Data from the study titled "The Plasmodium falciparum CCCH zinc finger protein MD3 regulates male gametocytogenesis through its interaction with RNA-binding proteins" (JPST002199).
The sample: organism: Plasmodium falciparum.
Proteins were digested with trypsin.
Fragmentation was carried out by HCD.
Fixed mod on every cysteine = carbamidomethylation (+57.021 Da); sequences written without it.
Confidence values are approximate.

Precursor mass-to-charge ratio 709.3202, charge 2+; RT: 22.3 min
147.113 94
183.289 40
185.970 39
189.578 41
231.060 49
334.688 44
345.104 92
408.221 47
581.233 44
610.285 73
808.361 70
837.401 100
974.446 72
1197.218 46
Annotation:
ion	m/z
y(1)	147.113
y(3)	408.221
y(5)	610.285
y(7)	837.401
b(2)	231.060
b(3)	345.104
b(5)	581.233
b(7)	808.361
Top hit: DDNVHNISDNFK
ID confidence: 99%
Modifications: none
Calculated mass: 1416.6270 Da